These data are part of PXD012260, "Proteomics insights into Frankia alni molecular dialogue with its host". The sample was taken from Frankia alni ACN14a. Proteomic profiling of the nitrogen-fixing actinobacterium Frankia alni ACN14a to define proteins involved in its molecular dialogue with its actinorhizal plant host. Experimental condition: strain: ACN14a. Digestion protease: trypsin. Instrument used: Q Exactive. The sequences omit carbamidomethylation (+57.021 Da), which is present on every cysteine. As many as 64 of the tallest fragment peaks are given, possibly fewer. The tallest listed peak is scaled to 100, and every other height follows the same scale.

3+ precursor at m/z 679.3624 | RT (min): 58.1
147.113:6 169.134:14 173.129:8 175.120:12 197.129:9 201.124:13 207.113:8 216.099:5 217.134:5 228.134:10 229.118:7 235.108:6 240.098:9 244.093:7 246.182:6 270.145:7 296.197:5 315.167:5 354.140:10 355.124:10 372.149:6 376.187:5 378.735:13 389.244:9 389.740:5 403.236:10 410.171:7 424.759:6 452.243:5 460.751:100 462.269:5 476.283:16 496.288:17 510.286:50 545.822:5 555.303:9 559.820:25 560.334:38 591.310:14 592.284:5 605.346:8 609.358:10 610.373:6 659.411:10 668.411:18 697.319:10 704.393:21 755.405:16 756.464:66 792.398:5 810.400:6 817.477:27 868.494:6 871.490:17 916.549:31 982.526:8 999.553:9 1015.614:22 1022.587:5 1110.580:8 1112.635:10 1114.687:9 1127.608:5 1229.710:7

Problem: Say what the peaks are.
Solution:
147.113: y(1)
246.182: y(2)
560.334: y(5)
659.411: y(6)
756.464: y(7)
378.735: y(7)^2
871.490: y(8)
999.553: y(9)
1127.608: y(10)
201.124: b(2)
697.319: b(6)
810.400: b(7)
982.526: y(9)-NH3
1110.580: y(10)-NH3
555.303: y(10)-H2O^2
270.145: b(3)-H2O
792.398: b(7)-H2O
173.129: a(2)
296.197: PVV internal
315.167: VSQ internal
372.149: QQD internal
376.187: FDL internal
410.171: FFD internal

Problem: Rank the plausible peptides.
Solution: LSSFFDLVQQDPVVSQVK (99%)
Looks chimeric with: RLVELGHDVVVLLDSITR [z=3] - y(1) 175.120, y(4) 476.283, y(5) 591.310, b(6) 668.411, y(6) 704.393, y(7) 817.477, y(8) 916.549, y(9) 1015.614, y(10) 1114.687, y(11) 1229.710